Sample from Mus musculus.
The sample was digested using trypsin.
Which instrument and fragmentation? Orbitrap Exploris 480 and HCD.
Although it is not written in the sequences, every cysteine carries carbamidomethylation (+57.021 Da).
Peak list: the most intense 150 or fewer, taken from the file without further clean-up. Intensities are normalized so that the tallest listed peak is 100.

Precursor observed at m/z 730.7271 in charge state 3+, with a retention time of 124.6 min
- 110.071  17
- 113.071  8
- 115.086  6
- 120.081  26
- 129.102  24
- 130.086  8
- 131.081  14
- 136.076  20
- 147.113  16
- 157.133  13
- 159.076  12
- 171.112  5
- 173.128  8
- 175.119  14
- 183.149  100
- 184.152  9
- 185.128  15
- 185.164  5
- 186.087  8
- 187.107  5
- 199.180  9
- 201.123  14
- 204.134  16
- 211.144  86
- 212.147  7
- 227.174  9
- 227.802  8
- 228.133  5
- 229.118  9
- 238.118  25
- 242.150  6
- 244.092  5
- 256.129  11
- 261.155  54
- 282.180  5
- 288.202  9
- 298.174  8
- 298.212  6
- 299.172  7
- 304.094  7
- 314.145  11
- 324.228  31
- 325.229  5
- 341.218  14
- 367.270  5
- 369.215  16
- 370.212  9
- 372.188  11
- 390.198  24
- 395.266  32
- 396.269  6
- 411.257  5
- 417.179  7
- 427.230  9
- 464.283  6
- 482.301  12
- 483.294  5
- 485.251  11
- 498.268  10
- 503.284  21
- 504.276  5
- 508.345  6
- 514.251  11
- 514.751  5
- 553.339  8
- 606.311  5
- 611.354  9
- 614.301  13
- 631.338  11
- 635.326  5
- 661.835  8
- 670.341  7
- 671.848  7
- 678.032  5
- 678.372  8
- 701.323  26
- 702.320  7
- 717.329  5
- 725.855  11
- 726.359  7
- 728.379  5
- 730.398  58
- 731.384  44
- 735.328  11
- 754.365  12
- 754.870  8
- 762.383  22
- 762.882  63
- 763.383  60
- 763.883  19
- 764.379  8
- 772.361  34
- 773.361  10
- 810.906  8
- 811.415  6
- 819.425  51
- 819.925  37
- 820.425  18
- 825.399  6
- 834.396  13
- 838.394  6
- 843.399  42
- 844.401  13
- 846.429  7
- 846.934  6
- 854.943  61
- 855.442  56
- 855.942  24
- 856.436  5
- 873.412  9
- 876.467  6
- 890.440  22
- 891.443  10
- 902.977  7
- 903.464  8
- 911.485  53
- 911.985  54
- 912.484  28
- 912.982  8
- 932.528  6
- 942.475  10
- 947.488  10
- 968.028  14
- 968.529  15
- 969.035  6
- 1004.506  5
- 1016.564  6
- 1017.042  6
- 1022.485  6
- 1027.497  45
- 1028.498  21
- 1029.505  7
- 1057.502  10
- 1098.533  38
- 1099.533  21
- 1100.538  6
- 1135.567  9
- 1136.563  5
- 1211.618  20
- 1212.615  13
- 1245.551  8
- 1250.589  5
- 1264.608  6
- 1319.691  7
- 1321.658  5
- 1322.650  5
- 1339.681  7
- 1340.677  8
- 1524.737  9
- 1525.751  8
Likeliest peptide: ASPLLAIGQQLAHQMQLEGGK
How sure: high
Molecular formula: C95H160N28O29S; Precursor mass error: -1.5 ppm; Cleavages seen: 18 of 20; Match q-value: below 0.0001; Protein match: Ribosome biogenesis protein SLX9 homolog (Slx9, P58468); Residues: 197-217; Protein's organism: Mus musculus; Precursor neutral mass: 2189.159 Da; Residues the ladder does not order: A1-S2, G8-Q9
What each peak is: 110.07 immonium H | 129.10 y1-H2O | 130.09 y1-NH3 | 131.08 y3 2+ | 147.11 y1 | 157.13 internal LA-CO | 159.08 b2 | 171.11 internal IG | 183.15 internal PL-CO | 184.15 internal PL-CO M+1 | 185.13 internal LA | 186.09 internal GQ | 187.11 y2-NH3 | 199.18 internal LL-CO | 204.13 y2 | 211.14 internal PL | 212.15 internal PL M+1 | 227.17 internal LL | 228.13 a3 | 238.12 b3-H2O | 242.15 internal QL | 244.09 internal EGG | 256.13 b3 | 261.16 y3 | 298.17 internal SPL | 298.21 internal LLA | 299.17 internal IGQ | 314.15 internal GQQ | 324.23 internal PLL | 325.23 internal PLL M+1 | 341.22 a4 | 369.22 b4 | 372.19 y4-H2O | 390.20 y4 | 395.27 internal PLLA | 396.27 internal PLLA M+1 | 411.26 internal SPLL | 427.23 internal IGQQ | 464.28 b5-H2O | 482.30 b5 | 503.28 y5 | 508.35 internal PLLAI | 514.25 y9 2+ | 514.75 y9 2+ M+1 | 553.34 b6 | 606.31 y11 2+ | 631.34 y6 | 661.84 y12-NH3 2+ | 670.34 y12 2+ | 725.86 y13-NH3 2+ | 726.36 y13-NH3 2+ M+1 | 754.37 y14-NH3 2+ | 754.87 y14-NH3 2+ M+1 | 762.38 y7 | 762.88 y14 2+ | 763.38 y14 2+ M+1 | 763.88 y14 2+ M+2 | 764.38 y14 2+ M+3 | 810.91 y15-NH3 2+ | 811.42 y15-NH3 2+ M+1 | 819.43 y15 2+ | 819.93 y15 2+ M+1 | 820.43 y15 2+ M+2 | 846.43 y16-NH3 2+ | 846.93 y16-NH3 2+ M+1 | 854.94 y16 2+ | 855.44 y16 2+ M+1 | 855.94 y16 2+ M+2 | 873.41 y8-NH3 | 890.44 y8 | 891.44 y8 M+1 | 902.98 y17-NH3 2+ | 911.49 y17 2+ | 911.99 y17 2+ M+1 | 912.48 y17 2+ M+2 | 912.98 y17 2+ M+3 | 968.03 y18 2+ | 968.53 y18 2+ M+1 | 969.04 y18 2+ M+2 | 1016.56 y19 2+ | 1027.50 y9 | 1028.50 y9 M+1 | 1029.51 y9 M+2 | 1098.53 y10 | 1099.53 y10 M+1 | 1100.54 y10 M+2 | 1211.62 y11 | 1212.62 y11 M+1 | 1321.66 y12-H2O | 1322.65 y12-NH3 | 1339.68 y12 | 1340.68 y12 M+1
Apparently also in the isolation window: AGYTDQVVIGMDVAASEFYR/3 at m/z 731.35, with 175.12 y1 | 485.25 y3 | 701.32 y5 | 735.33 b7 | 772.36 y6 | 834.40 b8 | 843.40 y7 | 947.49 b9 | 1004.51 b10 | 1245.55 y11